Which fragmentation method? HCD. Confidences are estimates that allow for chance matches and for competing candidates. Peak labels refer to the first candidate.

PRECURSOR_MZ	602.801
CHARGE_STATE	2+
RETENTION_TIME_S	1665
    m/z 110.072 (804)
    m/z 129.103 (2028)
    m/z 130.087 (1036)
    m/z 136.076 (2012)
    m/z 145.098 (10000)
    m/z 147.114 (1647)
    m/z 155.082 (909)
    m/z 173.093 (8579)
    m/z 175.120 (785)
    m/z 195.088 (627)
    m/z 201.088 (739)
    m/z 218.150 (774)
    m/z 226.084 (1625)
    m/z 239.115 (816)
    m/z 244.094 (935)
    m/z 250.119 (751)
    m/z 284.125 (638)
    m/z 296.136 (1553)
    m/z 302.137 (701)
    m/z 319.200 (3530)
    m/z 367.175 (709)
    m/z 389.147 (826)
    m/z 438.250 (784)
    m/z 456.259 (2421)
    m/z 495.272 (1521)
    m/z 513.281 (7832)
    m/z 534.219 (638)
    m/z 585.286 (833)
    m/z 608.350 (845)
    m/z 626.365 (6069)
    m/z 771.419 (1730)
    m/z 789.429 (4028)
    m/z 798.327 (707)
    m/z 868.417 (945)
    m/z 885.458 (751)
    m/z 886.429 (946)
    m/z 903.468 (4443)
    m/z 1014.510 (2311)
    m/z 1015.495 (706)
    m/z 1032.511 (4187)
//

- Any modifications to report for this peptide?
  No reportable modification.

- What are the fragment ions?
  147.11,y1+ +K
218.15,y2+ +A
319.20,y3+ +T
456.26,y4+ +H
513.28,y5+ +G
626.37,y6+ +L
789.43,y7+ +Y
903.47,y8+ +N
1032.51,y9+ +E
173.09,b2+ +TA
302.14,b3+ +E
129.10,y1-H2O+
130.09,y1-NH3+
438.25,y4-H2O+
495.27,y5-H2O+
608.35,y6-H2O+
771.42,y7-H2O+
885.46,y8-H2O+
1014.51,y9-H2O+
1015.50,y9-NH3+
155.08,b2-H2O+
284.13,b3-H2O+
145.10,a2+
195.09,int. GH
201.09,int. AE
226.08,int. EN-H2O
239.12,int. HT
244.09,int. EN
296.14,int. GHT
367.18,int. GHTA
110.07,imm(H)
136.08,imm(Y)

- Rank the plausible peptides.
  TAENYLGHTAK
Confidence in the match: 99%

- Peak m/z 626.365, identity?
  That's y6+ at m/z 626.365, in other words the last 6 residues (LGHTAK), charge 1+.

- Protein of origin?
  Stress-70 protein, mitochondrial (HSPA9, P38646), residues 177 to 187.

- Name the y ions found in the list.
  y1, y2, y3, y4, y5, y6, y7, y8 and y9.